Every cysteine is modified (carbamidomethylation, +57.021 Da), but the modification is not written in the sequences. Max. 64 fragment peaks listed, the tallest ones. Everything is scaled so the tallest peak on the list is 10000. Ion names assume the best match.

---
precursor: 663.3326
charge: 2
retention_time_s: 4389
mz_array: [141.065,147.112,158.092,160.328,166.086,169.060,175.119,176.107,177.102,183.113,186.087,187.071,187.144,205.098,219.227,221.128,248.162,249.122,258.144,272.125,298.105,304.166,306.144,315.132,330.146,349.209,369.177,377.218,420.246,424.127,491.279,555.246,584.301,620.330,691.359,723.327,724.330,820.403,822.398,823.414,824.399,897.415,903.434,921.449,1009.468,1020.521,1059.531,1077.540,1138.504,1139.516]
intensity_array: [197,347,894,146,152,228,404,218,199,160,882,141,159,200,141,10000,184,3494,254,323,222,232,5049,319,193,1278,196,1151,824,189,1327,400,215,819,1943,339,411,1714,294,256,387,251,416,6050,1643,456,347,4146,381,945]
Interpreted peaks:
- y1, 147.11
- y2, 248.16
- y3, 349.21
- y4, 420.25
- y5, 491.28
- y6, 620.33
- y7, 691.36
- y8, 820.40
- y9, 921.45
- y10, 1020.52
- y11, 1077.54
- b2, 249.12
- b3, 306.14
- y9-H2O, 903.43
- y11-H2O, 1059.53
- a2, 221.13
- internal FG-CO, 177.10
- internal FG, 205.10
- internal GVT, 258.14
- internal AEA, 272.13
- internal FGV, 304.17
Match: TFGVTEAEAATTK, probability 0.99
Mods: none | Formula: C57H92N14O22 | Mass error: -0.3 ppm | Cleavages seen: 11 of 12 | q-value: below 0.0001 | Species: Bdellovibrio bacteriovorus | Observed mass: 1324.651 Da | Order taken from the database: T1-F2

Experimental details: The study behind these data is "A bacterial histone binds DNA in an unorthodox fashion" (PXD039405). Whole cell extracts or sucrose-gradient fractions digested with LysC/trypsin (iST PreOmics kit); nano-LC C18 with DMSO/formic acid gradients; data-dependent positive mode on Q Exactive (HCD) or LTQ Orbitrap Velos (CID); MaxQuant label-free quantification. Experimental condition: organism: Bdellovibrio bacteriovorus; material: cells; extract: whole cell extract; method: Q Exactive, HCD, 120 min gradient. Proteins were cut into peptides with trypsin. Fragmentation method: HCD.